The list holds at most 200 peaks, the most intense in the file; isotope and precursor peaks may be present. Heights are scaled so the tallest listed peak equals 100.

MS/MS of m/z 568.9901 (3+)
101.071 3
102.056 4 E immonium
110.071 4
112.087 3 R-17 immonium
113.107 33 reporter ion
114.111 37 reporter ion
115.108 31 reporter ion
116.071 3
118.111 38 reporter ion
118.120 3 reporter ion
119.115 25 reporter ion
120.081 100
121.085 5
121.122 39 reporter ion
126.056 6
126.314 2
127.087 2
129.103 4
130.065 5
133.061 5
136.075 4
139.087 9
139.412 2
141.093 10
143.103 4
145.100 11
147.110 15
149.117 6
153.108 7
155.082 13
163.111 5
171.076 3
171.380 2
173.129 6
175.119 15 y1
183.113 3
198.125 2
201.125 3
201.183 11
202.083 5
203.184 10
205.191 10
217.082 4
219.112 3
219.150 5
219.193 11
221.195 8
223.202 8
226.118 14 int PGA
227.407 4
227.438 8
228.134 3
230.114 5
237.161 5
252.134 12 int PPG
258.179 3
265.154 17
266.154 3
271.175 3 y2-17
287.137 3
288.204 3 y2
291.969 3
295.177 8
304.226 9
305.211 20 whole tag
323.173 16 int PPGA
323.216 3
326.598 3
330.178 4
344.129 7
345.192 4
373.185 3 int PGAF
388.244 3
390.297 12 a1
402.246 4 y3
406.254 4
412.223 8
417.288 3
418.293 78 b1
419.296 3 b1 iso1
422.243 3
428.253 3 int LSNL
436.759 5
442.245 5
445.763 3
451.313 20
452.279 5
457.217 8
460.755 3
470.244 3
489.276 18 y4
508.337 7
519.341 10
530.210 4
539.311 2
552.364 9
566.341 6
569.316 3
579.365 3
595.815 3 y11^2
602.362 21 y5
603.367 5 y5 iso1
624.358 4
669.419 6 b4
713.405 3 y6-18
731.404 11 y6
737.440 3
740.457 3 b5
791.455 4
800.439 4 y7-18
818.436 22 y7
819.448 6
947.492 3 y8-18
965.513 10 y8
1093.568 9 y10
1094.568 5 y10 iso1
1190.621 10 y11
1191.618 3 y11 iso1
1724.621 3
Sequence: [iTRAQ8plex]-IPPGAFSELSNLR (high)
Molecular formula: C70[13C]7H125N20[15N]O22
Calculated mass: 1703.9513 Da
Mass error: -1.7 ppm
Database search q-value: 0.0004

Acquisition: Derived from Capra hircus. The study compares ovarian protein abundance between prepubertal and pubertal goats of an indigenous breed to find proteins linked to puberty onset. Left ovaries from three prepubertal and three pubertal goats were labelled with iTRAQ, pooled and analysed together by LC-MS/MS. Experimental condition: strain: Anhui white goat; material: ovary; itraq mix: prepubertal and pubertal ovaries. Proteolysis was carried out with trypsin. Mass spectrometer: Q Exactive HF.